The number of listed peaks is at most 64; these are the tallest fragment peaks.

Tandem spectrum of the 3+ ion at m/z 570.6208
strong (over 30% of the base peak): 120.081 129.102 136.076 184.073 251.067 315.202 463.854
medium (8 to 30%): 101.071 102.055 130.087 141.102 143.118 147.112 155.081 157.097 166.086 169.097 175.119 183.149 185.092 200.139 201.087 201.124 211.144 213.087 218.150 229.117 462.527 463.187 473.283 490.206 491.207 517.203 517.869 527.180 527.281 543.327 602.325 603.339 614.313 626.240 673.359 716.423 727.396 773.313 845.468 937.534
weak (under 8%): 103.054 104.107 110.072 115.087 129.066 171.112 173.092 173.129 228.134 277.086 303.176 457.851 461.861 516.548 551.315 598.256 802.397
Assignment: YSEM(ox)VFPILSPDPAK
Estimated confidence: 99%
Formula: C79H120N16O24S
Calculated monoisotopic mass: 1708.8382 Da
Precursor error: +1.4 ppm
Share of listed intensity explained: 47%
Backbone bonds with an ion: 8 of 14
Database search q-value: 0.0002
Stretches of unproven order: Y1-M4, V5-F6, P7-I8, P11-D12
Ion assignments:
* 102.055 = immonium E
* 120.081 = immonium F
* 129.102 = y1-H2O
* 130.087 = y1-NH3
* 136.076 = immonium Y
* 147.112 = y1
* 200.139 = y2-H2O
* 201.124 = y2-NH3
* 218.150 = y2
* 315.202 = y3
* 463.187 = int. SEM(ox)V
* 527.180 = b4
* 527.281 = y5
* 614.313 = y6
* 727.396 = y7
* 773.313 = b6
* 937.534 = y9

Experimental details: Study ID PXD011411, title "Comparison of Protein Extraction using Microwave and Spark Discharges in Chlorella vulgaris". Sample organism: Chlorella vulgaris. The digestion used trypsin. Tandem mass spectra were obtained on Q Exactive by means of HCD fragmentation.